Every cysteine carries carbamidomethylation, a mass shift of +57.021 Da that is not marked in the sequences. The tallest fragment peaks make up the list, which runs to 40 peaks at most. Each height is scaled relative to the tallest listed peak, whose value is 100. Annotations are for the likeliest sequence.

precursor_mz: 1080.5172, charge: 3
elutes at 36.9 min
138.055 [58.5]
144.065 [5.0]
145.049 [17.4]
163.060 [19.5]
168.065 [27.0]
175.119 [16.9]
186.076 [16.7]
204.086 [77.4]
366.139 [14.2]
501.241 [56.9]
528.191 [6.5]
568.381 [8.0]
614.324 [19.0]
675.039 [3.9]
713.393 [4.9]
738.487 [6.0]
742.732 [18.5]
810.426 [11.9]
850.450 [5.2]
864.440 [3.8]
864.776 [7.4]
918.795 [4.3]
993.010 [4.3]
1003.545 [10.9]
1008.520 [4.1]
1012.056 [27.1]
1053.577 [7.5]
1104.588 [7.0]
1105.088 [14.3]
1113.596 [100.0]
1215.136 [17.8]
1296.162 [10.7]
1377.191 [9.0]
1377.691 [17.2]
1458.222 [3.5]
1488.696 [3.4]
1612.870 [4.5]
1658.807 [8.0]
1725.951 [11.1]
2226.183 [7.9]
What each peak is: oxonium HexNAc fragment at 138.06, oxonium HexNAc fragment at 144.07, oxonium HexNAc-2H2O at 168.07, y1+ at 175.12, oxonium HexNAc-H2O at 186.08, oxonium HexNAc at 204.09, oxonium HexHexNAc at 366.14, y4+ at 501.24, oxonium Hex2HexNAc at 528.19, b5+ at 568.38, y5+ at 614.32, Y0+++ at 675.04, y6+ at 713.39, b7+ at 738.49, Y1+++ at 742.73, Y2+++ at 810.43, y7+ at 850.45, Y3+++ at 864.44, Y3+++ isotope at 864.78, y9+ at 1008.52, Y0++ at 1012.06, Y1++ at 1113.60, Y2++ at 1215.14, Y3++ at 1296.16, Y4++ at 1377.19, Y4++ isotope at 1377.69, Y5++ at 1458.22, Y1+ at 2226.18
Candidate peptides:
1. KLVQVGIYN[Glycan:HexNAc2Hex5]GTHVIPNDR: fairly confident
PTMs: an N-glycan of composition HexNAc2Hex5 on N9 | Calculated monoisotopic mass: 3238.5239 Da | Precursor error: +1.8 ppm | Share of listed intensity explained: 83% | Cleavages seen: 8 of 17 | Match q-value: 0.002 | Species: Mus musculus | Residues whose order the peaks leave open: K1-V5, G6-I7, Y8-N9, G10-T11, P15-D17

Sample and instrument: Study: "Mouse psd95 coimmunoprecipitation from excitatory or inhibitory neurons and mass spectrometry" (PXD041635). The sample material stems from Mus musculus. GFP nanobody immunoisolation; DTT reduction, IAA alkylation, TCA/acetone precipitation, trypsin/LysC digestion, HLB desalting; 20% of peptides analysed by nano-LC-MS/MS on a Q Exactive Plus with an 85 min gradient. Digested with trypsin. Fragmentation | HCD.